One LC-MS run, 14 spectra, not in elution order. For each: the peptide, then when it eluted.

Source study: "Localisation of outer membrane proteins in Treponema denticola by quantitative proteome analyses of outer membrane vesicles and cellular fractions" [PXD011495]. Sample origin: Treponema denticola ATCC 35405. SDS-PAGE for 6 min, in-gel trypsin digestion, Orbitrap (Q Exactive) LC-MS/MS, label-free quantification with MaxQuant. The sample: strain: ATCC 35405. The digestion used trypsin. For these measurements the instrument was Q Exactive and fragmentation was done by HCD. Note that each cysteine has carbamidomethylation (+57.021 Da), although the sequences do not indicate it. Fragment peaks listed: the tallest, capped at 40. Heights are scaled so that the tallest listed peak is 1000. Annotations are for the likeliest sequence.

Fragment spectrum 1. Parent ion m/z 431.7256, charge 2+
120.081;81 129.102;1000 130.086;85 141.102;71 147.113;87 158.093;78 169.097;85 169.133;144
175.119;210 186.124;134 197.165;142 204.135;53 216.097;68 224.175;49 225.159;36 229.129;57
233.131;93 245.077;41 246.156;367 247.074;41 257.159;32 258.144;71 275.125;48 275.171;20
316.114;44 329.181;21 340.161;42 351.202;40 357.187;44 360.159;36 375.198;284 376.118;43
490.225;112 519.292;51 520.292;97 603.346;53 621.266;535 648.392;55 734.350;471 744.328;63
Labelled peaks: y1 +R (175.119); y2 +A (246.156); y3 +E (375.198); y4 +D (490.225); y5 +M (621.266); y6 +L (734.350); y1-NH3 (158.093); y2-NH3 (229.129); y3-H2O (357.187); b2-H2O (224.175); b2-NH3 (225.159); int. DE (245.077); int. MD (247.074); int. DEA (316.114); int. LMD (360.159); int. MDE (376.118)
Candidates, best first:
1) KLMDEAR (secure)
Elution time: 25.0 minutes

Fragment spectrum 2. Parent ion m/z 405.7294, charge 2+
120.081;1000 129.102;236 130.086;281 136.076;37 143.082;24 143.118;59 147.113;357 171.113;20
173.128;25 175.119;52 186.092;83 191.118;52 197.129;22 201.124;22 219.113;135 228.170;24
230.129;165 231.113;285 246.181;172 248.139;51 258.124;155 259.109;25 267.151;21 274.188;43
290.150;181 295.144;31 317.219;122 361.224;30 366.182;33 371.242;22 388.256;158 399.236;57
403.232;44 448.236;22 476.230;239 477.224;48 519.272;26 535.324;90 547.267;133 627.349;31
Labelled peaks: y1 +K (147.113); y2 +V (246.181); y3 +A (317.219); y4 +A (388.256); y5 +F (535.324); y1-H2O (129.102); y1-NH3 (130.086); y2-H2O (228.170); b2-H2O (258.124); b2-NH3 (259.109); b4-H2O (476.230); b5-H2O (547.267); a2 (248.139); int. AA (143.082); int. AV-CO (143.118); int. AV (171.113); int. FA-CO (191.118); int. FA (219.113); int. FF-CO (267.151); int. FAA (290.150); int. FF (295.144); int. FFA (366.182); Imm-F (120.081)
Candidates, best first:
1) QFFAAVK (secure)
Elution time: 48.3 minutes

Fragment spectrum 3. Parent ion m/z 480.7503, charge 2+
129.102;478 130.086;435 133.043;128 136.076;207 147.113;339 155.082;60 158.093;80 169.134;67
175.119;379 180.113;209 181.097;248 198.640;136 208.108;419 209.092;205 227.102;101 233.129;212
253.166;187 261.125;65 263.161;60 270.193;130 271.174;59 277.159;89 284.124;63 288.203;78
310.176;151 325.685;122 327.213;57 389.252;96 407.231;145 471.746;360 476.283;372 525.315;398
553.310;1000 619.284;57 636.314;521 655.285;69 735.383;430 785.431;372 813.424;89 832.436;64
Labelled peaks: y1 +R (175.119); y2 +I (288.203); y3 +T (389.252); y4 +S (476.283); y5 +C (636.314); y6 +V (735.383); y7 +P (832.436); y1-NH3 (158.093); y2-H2O (270.193); y2-NH3 (271.174); y5-NH3 (619.284); b2-H2O (208.108); b2-NH3 (209.092); b6-H2O (655.285); prec-H2O^2+ (471.746); Imm-C(cam) (133.043)
Candidates, best first:
1) QPVCSTIR (secure)
Elution time: 26.7 minutes

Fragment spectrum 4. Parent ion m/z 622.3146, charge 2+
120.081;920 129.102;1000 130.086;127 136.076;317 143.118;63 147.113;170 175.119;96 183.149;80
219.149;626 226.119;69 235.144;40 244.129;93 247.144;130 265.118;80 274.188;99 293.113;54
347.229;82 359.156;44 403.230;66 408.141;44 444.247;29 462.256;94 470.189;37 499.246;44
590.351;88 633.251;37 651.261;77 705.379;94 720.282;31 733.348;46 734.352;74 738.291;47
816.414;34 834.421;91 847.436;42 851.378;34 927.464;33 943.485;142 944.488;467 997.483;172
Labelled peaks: y1 +K (147.113); y3 +SI (347.229); y4 +D (462.256); y5 +K (590.351); y6 +D (705.379); y7 +E (834.421); y8 +Y (997.483); y8^2+ (499.246); b2 +FV (247.144); y1-H2O (129.102); y1-NH3 (130.086); y4-H2O (444.247); y7-H2O (816.414); a2 (219.149); int. DK (244.129); int. YE-CO (265.118); int. YE (293.113); int. DKD (359.156); int. YED (408.141); Imm-F (120.081); Imm-Y (136.076)
Candidates, best first:
1) FVYEDKDSIK (secure)
Elution time: 35.9 minutes

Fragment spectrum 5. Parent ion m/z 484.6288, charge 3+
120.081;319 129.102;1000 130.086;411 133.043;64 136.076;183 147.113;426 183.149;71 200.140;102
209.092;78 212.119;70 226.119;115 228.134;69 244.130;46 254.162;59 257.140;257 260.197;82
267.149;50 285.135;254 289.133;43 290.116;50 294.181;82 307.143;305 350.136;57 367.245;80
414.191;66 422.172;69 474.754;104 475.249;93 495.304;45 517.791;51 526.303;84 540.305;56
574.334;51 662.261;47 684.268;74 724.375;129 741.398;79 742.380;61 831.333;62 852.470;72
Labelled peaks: y1 +K (147.113); y2 +I (260.197); b2 +RP (254.162); b3 +I (367.245); b4 +Q (495.304); b6 +ND (724.375); b7 +K (852.470); b9^2+ +NI (540.305); y1-H2O (129.102); y1-NH3 (130.086); b8-H2O^2+ (474.754); b8-NH3^2+ (475.249)
Candidates, best first:
1) RPIQNDKNIIIK (secure)
Probably co-isolated: HFFDDCK/2 at m/z 484.70, with b2 (285.135); y2 (307.143); y3 (422.172); b5 (662.261); y5 (684.268); y6 (831.333)
Elution time: 33.2 minutes

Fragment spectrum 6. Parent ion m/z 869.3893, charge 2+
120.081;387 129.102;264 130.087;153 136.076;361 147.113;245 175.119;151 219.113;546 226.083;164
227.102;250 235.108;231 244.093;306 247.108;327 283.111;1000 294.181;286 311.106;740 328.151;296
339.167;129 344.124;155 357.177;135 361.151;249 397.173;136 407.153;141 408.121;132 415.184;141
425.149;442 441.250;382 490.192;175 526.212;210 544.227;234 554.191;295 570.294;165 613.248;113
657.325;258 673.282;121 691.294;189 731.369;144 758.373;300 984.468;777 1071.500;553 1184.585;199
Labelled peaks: y1 +K (147.113); y2 +F (294.181); y3 +F (441.250); y4 +E (570.294); y5 +S (657.325); y6 +T (758.373); y8 +PE (984.468); y9 +S (1071.500); y10 +L (1184.585); b2 +M[+15.9949]Y (311.106); b3 +N (425.149); b4 +E (554.191); y1-H2O (129.102); y1-NH3 (130.087); b2-CH4SO (247.108); b3-CH4SO (361.151); b3-NH3 (408.121); b4-CH4SO (490.192); a2 (283.111); int. NE-H2O (226.083); int. PE (227.102); int. NE (244.093); int. PET (328.151); int. NEL-H2O (339.167); int. NEL (357.177); int. SPET (415.184); int. PETSE (544.227); int. PETSEF (691.294); Imm-F (120.081); Imm-Y (136.076)
Candidates, best first:
1) M[+15.9949]YNELSPETSEFFK (secure)
Elution time: 70.1 minutes

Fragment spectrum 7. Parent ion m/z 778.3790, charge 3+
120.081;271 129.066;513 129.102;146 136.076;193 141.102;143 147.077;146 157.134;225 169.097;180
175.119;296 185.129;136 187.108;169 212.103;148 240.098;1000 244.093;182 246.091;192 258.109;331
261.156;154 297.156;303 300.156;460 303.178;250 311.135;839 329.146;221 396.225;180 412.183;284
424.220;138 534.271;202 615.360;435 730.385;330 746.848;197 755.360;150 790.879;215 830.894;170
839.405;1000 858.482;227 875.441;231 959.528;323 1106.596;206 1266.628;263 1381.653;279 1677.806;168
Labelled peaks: y1 +R (175.119); y5 (615.360); y6 +D (730.385); y7 +K (858.482); y8 +T (959.528); y9 +F (1106.596); y10 +C (1266.628); y11 +D (1381.653); y12^2+ +Q (755.360); y13^2+ +A (790.879); y14 +P (1677.806); y14^2+ (839.405); b2 +EQ (258.109); b3 +A (329.146); y12-NH3^2+ (746.848); y14-NH3^2+ (830.894); b2-H2O (240.098); b3-H2O (311.135); b4-H2O (424.220); int. PA-CO (141.102); int. AI-CO (157.134); int. PA (169.097); int. AI (185.129); int. QD (244.093); int. PAQ (297.156); int. AID (300.156); int. VPAQ (396.225); int. PAQD (412.183); Imm-F (120.081)
Candidates, best first:
1) EQAIDVPAQDCFTKDNVQVR (secure)
Elution time: 56.4 minutes

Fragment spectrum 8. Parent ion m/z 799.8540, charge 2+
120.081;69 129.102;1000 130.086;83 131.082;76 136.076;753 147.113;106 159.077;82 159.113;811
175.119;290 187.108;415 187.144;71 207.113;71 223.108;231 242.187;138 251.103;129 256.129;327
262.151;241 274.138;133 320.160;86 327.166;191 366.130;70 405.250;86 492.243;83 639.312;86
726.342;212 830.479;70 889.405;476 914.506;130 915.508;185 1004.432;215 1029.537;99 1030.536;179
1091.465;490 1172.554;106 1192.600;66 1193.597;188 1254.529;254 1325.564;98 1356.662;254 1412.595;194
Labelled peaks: y1 +R (175.119); y2 +S (262.151); y4 +TE (492.243); y5 +F (639.312); y6 +S (726.342); y7 +Y (889.405); y8 +D (1004.432); y9 +S (1091.465); y10 +Y (1254.529); y11 +A (1325.564); y12 +S (1412.595); b2 +SV (187.108); b3 +S (274.138); b3-H2O (256.129); b4-H2O (327.166); a2 (159.113); int. SA-CO (131.082); int. SA (159.077); int. YS-CO (223.108); int. YS (251.103); int. YSD (366.130); Imm-F (120.081); Imm-Y (136.076)
Candidates, best first:
1) SVSAYSDYSFTESR (secure)
Probably co-isolated: LKYYDNAQLLAER/2 at m/z 798.92, with b2 (242.187); b3 (405.250); y8 (914.506); y9 (1029.537); y10 (1192.600)
Elution time: 53.3 minutes

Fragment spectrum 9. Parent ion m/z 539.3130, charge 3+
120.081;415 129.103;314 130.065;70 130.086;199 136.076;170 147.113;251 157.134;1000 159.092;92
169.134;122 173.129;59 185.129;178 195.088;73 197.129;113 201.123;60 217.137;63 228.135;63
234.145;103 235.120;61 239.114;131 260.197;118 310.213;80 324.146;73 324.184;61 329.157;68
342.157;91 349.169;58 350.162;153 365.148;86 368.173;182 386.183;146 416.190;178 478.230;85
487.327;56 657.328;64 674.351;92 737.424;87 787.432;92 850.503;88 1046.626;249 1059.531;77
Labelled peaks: y1 +K (147.113); y2 +L (260.197); y4 +NI (487.327); y6 +SY (737.424); y7 +L (850.503); y9 +PV (1046.626); b2 +AL (185.129); y1-H2O (129.103); y1-NH3 (130.086); a2 (157.134); int. PV-CO (169.134); int. LS-CO (173.129); int. PV (197.129); int. LS (201.123); int. NI (228.135); int. HP (235.120); int. TH (239.114); int. PVL (310.213); int. SYN (365.148); int. FTH-H2O (368.173); int. FTH (386.183); int. LSYN (478.230); int. PVLSYN (674.351); Imm-F (120.081); Imm-Y (136.076)
Candidates, best first:
1) ALFTHPVLSYNILK (secure)
Elution time: 75.5 minutes

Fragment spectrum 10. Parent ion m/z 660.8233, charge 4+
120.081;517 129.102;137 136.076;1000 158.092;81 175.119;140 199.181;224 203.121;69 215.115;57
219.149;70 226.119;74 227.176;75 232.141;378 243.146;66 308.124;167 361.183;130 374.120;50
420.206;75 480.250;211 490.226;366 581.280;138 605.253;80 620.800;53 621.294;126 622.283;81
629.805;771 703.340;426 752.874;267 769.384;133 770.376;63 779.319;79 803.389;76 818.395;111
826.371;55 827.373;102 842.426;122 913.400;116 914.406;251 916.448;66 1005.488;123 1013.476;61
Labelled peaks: y1 +R (175.119); y2 +G (232.141); y3 +E (361.183); y4 +E (490.226); y5 +D (605.253); y7 +VV (803.389); y8^2+ +R (480.250); y10^2+ +SD (581.280); y11^2+ +P (629.805); y11^3+ (420.206); y12^2+ +F (703.340); y13^2+ +V (752.874); y14^2+ +M (818.395); b2 +LI (227.176); b7 (842.426); b8 +Y (1005.488); y1-NH3 (158.092); y2-NH3 (215.115); y11-H2O^2+ (620.800); y11-NH3^2+ (621.294); a2 (199.181); int. NK (243.146); int. DEE (374.120); Imm-F (120.081); Imm-Y (136.076)
Candidates, best first:
1) LINKDEEYMVFPSDRVVDEEGR (secure)
Elution time: 62.8 minutes

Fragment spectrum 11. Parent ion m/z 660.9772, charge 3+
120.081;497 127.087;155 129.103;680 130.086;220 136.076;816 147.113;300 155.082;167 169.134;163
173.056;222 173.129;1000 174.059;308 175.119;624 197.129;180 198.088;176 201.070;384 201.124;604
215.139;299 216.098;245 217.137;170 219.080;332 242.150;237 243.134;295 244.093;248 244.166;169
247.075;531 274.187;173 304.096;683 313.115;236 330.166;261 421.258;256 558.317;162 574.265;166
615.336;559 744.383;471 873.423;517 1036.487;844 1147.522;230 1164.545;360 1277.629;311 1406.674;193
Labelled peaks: y1 +R (175.119); y2 +V (274.187); y3 +F (421.258); y4 +H (558.317); y5 +G (615.336); y6 +E (744.383); y7 +E (873.423); y8 +Y (1036.487); y9 +Q (1164.545); y10 +L (1277.629); y11 +E (1406.674); b2 +MD (247.075); b3 +G (304.096); y9-NH3 (1147.522); y9-NH3^2+ (574.265); a2 (219.080); int. DG (173.056); int. SL-CO (173.129); int. GAS-H2O (198.088); int. SL (201.124); int. LE-CO (215.139); int. GAS (216.098); int. LQ (242.150); int. LE (243.134); int. DGA (244.093); int. SLE (330.166); Imm-F (120.081); Imm-Y (136.076)
Candidates, best first:
1) MDGASLELQYEEGHFVR (secure)
Elution time: 64.8 minutes

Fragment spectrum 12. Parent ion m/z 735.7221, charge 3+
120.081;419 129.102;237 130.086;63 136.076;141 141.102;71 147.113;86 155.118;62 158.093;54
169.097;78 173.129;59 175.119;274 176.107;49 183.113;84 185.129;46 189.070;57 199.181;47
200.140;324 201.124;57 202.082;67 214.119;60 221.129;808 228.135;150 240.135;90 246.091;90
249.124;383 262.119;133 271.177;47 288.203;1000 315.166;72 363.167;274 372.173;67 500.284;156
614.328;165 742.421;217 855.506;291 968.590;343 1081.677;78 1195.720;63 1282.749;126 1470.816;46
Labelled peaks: y1 +R (175.119); y2 +I (288.203); y4 +PD (500.284); y5 +N (614.328); y6 +K (742.421); y7 +I (855.506); y8 +I (968.590); y9 +I (1081.677); y10 +N (1195.720); y11 +S (1282.749); y13 +GM (1470.816); b2 +TF (249.124); b3 +N (363.167); y1-NH3 (158.093); y2-NH3 (271.177); a2 (221.129); int. IA (185.129); int. GM (189.070); int. NI-CO (200.140); int. SN (202.082); int. NI (228.135); int. GMG (246.091); int. FN (262.119); int. SNI (315.166); Imm-F (120.081)
Candidates, best first:
1) TFNIAGMGMSNIIIKNPDIR (secure)
Elution time: 76.6 minutes

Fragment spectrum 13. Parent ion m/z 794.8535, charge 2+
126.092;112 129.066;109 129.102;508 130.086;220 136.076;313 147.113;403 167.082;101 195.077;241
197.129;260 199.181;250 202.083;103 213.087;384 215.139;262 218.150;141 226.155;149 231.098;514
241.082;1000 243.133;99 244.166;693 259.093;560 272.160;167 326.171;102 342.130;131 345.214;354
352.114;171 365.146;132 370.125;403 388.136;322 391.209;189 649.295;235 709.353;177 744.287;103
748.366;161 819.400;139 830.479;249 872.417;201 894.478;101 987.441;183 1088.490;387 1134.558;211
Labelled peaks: y1 +K (147.113); y2 +P (244.166); y3 +T (345.214); y6 +SNY (709.353); y7 +Y (872.417); y8 +D (987.441); y9 +T (1088.490); b2 +EE (259.093); b3 +E (388.136); y1-H2O (129.102); y1-NH3 (130.086); y2-H2O (226.155); b2-H2O (241.082); b3-H2O (370.125); a2 (231.098); int. IT-H2O (197.129); int. SN (202.083); int. IT (215.139); int. EI (243.133); int. YSN (365.146); Imm-Y (136.076)
Candidates, best first:
1) EEEITDYSNYTPK (secure)
Elution time: 52.8 minutes

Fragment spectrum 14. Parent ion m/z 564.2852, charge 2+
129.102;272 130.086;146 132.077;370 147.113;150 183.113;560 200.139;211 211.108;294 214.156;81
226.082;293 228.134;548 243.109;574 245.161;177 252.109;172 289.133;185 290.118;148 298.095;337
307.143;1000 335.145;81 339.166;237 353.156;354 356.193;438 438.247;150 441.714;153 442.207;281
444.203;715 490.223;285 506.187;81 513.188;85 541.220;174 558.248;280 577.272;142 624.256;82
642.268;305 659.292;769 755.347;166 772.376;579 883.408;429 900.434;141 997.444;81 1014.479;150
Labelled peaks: y1 +K (147.113); y2 +C (307.143); y3 +H (444.203); y4 +N (558.248); y5 +T (659.292); y6 +L (772.376); y7 +Q (900.434); y8 +N (1014.479); b2 +IN (228.134); b3 +Q (356.193); y1-H2O (129.102); y1-NH3 (130.086); y2-H2O (289.133); y2-NH3 (290.118); y4-NH3 (541.220); y5-NH3 (642.268); y6-NH3 (755.347); y7-NH3 (883.408); y7-H2O^2+ (441.714); y7-NH3^2+ (442.207); y8-NH3 (997.444); b2-NH3 (211.108); b3-NH3 (339.166); a2 (200.139); int. NQ (243.109); int. NH (252.109); int. HC (298.095); int. TNH-H2O (335.145); int. TNH (353.156); int. TNHC (513.188)
Candidates, best first:
1) INQLTNHCK (secure)
Elution time: 21.5 minutes